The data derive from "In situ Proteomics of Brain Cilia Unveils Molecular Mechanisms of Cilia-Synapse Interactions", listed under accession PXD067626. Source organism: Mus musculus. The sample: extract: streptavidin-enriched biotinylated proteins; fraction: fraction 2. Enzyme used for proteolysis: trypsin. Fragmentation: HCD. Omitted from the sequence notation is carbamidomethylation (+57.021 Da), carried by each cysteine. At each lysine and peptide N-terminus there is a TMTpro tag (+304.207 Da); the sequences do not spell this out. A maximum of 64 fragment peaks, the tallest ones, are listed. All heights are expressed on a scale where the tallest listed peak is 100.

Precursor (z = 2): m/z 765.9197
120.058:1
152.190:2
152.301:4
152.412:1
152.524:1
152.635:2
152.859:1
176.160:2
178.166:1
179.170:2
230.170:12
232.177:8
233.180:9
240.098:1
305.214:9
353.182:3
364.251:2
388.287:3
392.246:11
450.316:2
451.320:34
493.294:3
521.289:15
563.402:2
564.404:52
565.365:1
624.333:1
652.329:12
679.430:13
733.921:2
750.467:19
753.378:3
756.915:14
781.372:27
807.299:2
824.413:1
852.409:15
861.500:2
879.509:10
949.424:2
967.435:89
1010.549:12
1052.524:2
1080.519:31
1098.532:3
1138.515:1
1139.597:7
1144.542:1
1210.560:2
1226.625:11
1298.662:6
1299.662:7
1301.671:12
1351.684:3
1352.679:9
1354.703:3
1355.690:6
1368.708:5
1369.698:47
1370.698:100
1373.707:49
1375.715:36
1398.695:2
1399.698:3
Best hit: SEMEADIK (confidence 99%)
Modifications: only the fixed ones
Monoisotopic mass: 1529.8256 Da
Intensity explained: 51%
From protein: Protein PALS2 (Pals2, Q9JLB0)
Residues: 406-413
Order not shown by the fragments: none
Interpreted peaks: 967.435 b_6, 564.404 y_2, 451.320 y_1, 1080.519 b_7, 781.372 b_4, 750.467 y_4, 852.409 b_5, 521.289 b_2, 756.915 precursor-H2O 2+, 679.430 y_3, 652.329 b_3, 1010.549 y_6, 392.246 b_1, 879.509 y_5, 305.214 whole tag, 1139.597 y_7, 753.378 a_4, 493.294 a_2, 949.424 b_6-H2O, 1052.524 a_7, 364.251 a_1, 861.500 y_5-H2O, 824.413 a_5, 624.333 a_3